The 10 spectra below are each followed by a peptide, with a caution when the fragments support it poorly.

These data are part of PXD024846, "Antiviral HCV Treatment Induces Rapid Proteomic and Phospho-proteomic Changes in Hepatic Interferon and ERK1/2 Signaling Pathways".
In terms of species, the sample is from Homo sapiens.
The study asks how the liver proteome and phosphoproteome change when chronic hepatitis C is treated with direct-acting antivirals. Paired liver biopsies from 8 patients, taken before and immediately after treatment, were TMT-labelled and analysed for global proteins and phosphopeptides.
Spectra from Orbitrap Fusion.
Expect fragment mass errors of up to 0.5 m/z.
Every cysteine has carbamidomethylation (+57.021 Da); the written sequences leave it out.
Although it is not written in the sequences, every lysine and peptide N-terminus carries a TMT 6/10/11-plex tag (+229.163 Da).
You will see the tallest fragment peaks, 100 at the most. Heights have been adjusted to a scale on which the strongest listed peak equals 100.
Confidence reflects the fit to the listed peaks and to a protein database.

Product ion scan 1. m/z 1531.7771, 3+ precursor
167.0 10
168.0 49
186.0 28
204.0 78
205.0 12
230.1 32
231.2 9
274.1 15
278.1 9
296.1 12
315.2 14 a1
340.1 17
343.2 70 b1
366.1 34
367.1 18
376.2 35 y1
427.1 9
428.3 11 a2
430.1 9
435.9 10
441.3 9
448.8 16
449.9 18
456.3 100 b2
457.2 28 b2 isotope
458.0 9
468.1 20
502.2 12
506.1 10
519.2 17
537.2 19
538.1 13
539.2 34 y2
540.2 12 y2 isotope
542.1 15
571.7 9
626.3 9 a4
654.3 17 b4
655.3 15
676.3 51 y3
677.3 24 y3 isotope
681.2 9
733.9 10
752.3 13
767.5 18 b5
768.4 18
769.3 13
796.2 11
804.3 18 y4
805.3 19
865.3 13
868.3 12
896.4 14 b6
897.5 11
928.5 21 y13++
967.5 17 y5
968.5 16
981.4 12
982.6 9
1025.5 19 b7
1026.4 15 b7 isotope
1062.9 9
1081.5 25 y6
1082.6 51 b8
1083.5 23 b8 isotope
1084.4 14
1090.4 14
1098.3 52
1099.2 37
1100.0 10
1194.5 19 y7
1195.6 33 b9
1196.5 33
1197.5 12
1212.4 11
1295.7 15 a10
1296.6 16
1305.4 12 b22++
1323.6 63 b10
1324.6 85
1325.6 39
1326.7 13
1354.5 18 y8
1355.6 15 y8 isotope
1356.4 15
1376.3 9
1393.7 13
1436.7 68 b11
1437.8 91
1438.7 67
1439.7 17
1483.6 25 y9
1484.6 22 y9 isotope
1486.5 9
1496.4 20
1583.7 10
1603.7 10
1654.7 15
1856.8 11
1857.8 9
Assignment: IIPTLEEGLQLPS(+79.97)PTATSQLPLESDAVECLNYQHYK (prob. 0.50); or IIPTLEEGLQLPSPTATS(+79.97)QLPLESDAVECLNYQHYK (prob. 0.25); or IIPTLEEGLQLPSPTAT(+79.97)SQLPLESDAVECLNYQHYK (prob. 0.10); or IIPTLEEGLQLPSPT(+79.97)ATSQLPLESDAVECLNYQHYK (prob. 0.10)
Protein match: Heterogeneous nuclear ribonucleoprotein K (HNRNPK, P61978)

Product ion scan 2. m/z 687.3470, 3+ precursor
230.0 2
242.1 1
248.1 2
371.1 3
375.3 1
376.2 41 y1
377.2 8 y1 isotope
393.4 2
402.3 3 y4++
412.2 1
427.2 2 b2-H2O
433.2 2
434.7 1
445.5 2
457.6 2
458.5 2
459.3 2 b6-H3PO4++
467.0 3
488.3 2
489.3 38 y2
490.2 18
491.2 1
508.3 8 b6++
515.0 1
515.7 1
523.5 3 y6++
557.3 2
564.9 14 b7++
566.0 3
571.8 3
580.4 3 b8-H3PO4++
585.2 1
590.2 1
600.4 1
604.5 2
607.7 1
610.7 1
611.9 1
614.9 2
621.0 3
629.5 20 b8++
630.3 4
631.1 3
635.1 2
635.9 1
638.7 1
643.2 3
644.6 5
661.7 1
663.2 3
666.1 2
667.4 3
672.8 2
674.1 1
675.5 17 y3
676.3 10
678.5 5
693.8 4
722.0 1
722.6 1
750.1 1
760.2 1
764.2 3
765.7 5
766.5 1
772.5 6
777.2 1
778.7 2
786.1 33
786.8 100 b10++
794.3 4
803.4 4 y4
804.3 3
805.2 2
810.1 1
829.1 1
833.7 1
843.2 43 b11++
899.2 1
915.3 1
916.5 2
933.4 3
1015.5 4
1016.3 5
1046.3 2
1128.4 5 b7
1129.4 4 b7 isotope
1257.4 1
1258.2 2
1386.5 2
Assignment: TNS(+79.97)M(+15.99)QQLEQWIK (prob. 0.75); or T(+79.97)NSM(+15.99)QQLEQWIK (prob. 0.20)
Protein match: Pleckstrin homology domain-containing family A member 5 (PLEKHA5, Q9HAU0)

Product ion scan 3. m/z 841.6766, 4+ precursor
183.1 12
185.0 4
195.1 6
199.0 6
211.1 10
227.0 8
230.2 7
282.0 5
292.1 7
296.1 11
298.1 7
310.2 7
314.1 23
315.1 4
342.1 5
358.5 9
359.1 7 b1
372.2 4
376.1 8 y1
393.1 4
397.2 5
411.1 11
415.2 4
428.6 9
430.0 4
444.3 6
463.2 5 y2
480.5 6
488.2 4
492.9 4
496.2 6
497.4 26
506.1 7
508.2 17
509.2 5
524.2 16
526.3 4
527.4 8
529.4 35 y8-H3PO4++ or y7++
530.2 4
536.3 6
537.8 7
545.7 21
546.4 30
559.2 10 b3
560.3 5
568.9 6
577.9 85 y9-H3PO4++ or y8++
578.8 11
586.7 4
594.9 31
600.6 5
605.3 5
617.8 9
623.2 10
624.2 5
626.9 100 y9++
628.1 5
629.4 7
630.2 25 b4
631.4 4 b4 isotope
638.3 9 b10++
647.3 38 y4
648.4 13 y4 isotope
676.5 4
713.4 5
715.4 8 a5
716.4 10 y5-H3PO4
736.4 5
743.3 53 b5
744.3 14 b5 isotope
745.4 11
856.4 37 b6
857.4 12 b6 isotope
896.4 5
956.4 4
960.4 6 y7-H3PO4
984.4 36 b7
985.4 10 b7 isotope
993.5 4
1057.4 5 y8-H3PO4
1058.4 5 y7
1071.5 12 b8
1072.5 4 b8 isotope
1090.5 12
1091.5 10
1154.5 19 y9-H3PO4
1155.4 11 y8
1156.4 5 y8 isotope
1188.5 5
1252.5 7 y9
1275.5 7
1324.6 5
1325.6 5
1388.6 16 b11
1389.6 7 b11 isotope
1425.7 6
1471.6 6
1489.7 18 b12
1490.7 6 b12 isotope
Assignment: EAEALLQSM(+15.99)GLTPESPIVPPPM(+15.99)S(+79.97)PSSK (prob. 0.98)
Monoisotopic mass: 3362.6796 Da
Precursor mass error: -0.7 ppm
Bonds covered: 16 of 26

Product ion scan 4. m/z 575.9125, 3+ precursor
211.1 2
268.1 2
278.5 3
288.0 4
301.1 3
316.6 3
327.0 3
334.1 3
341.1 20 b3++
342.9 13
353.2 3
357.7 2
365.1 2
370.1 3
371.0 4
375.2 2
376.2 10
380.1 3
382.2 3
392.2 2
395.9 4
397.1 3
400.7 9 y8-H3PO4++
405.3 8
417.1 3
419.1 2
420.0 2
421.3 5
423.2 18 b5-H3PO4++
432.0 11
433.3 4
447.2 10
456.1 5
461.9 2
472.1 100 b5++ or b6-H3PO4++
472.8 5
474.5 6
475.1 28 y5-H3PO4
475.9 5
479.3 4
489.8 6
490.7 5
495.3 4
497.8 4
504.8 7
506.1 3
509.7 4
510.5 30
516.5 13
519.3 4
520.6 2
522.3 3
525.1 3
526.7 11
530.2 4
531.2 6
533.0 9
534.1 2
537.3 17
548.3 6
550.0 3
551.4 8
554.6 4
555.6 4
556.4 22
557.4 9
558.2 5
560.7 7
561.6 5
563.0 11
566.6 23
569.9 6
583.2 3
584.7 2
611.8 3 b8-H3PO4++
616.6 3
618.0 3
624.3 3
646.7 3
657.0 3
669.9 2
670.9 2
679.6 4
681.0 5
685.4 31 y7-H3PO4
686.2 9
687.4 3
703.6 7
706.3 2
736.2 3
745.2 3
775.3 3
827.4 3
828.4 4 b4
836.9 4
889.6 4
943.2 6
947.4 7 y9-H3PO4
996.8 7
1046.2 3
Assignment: S(+79.97)FHFDPLS(+79.97)SGSR (prob. 0.40); or S(+79.97)FHFDPLSSGS(+79.97)R (prob. 0.35); or S(+79.97)FHFDPLSS(+79.97)GSR (prob. 0.20)
Protein match: Palmitoyltransferase ZDHHC5 (ZDHHC5, Q9C0B5)

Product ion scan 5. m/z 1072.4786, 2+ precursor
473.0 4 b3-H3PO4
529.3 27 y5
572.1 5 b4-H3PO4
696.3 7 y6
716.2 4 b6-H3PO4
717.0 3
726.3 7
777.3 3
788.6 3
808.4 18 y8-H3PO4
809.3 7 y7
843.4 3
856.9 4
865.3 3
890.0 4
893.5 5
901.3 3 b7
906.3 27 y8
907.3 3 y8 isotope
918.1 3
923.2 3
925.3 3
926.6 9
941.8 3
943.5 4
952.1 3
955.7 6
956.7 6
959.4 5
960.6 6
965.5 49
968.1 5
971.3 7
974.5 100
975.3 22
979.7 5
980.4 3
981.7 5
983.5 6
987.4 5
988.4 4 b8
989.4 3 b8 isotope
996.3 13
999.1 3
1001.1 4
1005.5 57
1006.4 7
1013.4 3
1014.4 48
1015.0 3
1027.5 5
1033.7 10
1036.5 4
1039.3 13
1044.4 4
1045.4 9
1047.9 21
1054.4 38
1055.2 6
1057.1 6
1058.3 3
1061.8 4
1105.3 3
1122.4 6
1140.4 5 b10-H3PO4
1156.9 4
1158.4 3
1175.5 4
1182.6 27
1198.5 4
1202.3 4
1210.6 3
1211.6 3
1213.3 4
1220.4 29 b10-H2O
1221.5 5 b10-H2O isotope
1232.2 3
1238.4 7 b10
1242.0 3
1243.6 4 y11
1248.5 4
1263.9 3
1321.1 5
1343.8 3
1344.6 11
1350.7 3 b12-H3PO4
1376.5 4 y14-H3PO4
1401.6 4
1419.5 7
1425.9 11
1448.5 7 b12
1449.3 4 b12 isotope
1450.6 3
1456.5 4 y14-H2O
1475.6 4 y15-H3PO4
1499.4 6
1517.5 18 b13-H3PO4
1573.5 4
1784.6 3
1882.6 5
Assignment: S(+79.97)SSVGSSSSYPIS(+79.97)PAVSR (prob. 0.40); or SSS(+79.97)VGSSSSYPIS(+79.97)PAVSR (prob. 0.30); or SS(+79.97)SVGSSSSYPIS(+79.97)PAVSR (prob. 0.25)
Protein match: Plectin (PLEC, Q15149)

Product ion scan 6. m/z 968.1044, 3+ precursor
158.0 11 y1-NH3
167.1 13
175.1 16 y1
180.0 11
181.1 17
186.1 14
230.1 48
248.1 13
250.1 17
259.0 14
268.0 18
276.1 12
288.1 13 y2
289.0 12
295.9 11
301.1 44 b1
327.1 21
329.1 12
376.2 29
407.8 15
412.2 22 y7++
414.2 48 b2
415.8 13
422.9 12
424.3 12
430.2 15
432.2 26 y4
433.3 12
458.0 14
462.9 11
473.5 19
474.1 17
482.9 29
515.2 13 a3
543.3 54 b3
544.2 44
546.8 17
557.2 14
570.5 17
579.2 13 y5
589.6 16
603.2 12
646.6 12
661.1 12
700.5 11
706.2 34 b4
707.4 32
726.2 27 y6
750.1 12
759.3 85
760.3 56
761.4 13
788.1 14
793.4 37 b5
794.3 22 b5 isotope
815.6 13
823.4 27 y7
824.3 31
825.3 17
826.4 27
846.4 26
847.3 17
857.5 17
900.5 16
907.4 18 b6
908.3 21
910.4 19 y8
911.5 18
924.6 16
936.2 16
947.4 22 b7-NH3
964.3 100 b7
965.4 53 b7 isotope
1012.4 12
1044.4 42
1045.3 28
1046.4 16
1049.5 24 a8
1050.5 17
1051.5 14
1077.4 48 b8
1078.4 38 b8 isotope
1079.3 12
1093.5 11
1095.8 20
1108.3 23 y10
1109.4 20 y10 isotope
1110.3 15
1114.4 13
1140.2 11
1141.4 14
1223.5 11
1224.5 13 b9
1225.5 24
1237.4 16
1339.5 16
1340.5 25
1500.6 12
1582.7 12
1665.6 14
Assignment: ALEYSNGIFDCQS(+79.97)PTSPFM(+15.99)GSLR (prob. 0.85); or ALEYSNGIFDCQSPTS(+79.97)PFM(+15.99)GSLR (prob. 0.05); or ALEYSNGIFDCQSPT(+79.97)SPFM(+15.99)GSLR (prob. 0.05)
Monoisotopic mass: 2901.2917 Da
Precursor mass error: -0.1 ppm
Bonds covered: 17 of 22
Protein match: Liprin-beta-1 (PPFIBP1, Q86W92)

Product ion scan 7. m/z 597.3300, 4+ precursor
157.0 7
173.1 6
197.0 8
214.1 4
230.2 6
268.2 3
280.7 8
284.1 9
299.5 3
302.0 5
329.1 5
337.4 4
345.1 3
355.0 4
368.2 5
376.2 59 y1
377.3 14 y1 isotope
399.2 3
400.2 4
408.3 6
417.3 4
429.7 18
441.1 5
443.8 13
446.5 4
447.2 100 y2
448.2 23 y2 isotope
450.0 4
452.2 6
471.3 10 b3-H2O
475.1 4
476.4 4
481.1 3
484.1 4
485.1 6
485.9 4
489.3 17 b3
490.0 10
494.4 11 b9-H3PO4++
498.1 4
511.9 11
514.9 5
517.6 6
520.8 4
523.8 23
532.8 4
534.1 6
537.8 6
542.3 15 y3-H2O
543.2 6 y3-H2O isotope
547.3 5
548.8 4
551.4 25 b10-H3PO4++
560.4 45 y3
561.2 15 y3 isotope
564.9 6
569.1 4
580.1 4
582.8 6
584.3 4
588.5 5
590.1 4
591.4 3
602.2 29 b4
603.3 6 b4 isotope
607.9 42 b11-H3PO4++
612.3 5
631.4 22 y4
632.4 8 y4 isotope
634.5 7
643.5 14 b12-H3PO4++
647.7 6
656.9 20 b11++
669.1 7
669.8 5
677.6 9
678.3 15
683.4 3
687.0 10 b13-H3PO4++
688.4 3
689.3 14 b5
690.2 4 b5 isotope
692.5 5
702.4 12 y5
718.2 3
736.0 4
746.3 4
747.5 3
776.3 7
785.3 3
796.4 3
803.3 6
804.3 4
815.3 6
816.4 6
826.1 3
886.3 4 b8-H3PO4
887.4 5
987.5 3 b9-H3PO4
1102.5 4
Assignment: SATLSGS(+79.97)ATNLASLTAALAK (prob. 0.85); or SATLSGSAT(+79.97)NLASLTAALAK (prob. 0.10)
Monoisotopic mass: 2385.2922 Da
Precursor mass error: -0.5 ppm
Bonds covered: 9 of 19
Protein match: Kinesin-like protein KIF13B (KIF13B, Q9NQT8)

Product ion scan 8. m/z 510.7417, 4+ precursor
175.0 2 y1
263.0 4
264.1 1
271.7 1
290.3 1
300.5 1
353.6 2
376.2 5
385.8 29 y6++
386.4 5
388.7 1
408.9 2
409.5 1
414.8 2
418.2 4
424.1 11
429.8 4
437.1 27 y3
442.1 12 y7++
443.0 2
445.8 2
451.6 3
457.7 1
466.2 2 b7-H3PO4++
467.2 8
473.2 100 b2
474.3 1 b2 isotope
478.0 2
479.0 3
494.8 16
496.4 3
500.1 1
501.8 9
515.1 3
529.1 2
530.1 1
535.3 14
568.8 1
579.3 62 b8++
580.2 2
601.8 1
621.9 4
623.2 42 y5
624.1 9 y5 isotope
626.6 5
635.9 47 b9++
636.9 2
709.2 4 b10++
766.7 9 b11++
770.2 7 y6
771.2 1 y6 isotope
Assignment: RSS(+79.97)VFAAEIM(+15.99)DAFDR (prob. 0.65); or RS(+79.97)SVFAAEIM(+15.99)DAFDR (prob. 0.35)
Protein match: Bcl-2-related ovarian killer protein (BOK, Q9UMX3)

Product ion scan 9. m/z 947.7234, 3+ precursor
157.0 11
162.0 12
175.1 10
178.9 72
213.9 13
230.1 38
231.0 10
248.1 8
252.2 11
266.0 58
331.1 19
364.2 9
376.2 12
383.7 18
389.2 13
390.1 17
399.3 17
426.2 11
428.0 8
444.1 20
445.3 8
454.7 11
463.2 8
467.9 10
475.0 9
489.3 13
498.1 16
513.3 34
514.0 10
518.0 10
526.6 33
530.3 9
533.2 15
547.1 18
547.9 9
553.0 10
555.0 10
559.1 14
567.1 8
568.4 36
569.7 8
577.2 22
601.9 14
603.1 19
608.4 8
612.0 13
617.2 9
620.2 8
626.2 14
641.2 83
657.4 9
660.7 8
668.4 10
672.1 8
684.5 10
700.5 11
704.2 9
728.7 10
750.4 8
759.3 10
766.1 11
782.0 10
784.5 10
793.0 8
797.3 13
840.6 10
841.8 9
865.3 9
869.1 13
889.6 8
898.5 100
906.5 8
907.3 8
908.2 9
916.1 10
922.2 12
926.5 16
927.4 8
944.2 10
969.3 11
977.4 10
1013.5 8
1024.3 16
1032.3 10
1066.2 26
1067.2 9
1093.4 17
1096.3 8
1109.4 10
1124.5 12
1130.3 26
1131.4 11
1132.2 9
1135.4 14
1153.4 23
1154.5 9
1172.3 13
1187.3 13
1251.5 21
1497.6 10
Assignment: unassigned

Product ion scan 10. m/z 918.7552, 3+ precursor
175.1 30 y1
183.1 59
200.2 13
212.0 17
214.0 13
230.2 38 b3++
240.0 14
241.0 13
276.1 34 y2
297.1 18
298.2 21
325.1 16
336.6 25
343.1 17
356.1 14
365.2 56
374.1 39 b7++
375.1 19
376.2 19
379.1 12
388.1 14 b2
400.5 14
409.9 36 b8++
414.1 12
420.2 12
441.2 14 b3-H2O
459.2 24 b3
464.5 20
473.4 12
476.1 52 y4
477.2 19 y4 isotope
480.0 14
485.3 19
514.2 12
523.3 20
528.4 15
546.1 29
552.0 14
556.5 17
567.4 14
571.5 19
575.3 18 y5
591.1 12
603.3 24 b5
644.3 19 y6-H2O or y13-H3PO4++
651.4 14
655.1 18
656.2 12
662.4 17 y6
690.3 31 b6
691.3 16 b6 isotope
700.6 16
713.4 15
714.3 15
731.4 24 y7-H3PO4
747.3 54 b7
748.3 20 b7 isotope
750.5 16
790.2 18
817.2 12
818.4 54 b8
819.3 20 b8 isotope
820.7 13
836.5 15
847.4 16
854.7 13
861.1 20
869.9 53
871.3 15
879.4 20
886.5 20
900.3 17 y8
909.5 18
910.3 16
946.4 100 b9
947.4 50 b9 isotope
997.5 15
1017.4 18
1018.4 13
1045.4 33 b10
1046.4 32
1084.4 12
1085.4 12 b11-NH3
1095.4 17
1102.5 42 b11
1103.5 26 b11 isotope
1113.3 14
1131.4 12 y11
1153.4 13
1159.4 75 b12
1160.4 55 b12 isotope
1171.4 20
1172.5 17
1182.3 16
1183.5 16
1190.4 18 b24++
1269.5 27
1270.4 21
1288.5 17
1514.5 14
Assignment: ASASGSGAQVGGPISS(+79.97)GSSAS(+79.97)SVTVTR (prob. 0.30); or ASASGSGAQVGGPIS(+79.97)SGSSAS(+79.97)SVTVTR (prob. 0.20); or ASASGSGAQVGGPISS(+79.97)GSSASS(+79.97)VTVTR (prob. 0.10); or ASASGSGAQVGGPISS(+79.97)GSS(+79.97)ASSVTVTR (prob. 0.10); or something else (prob. 0.30)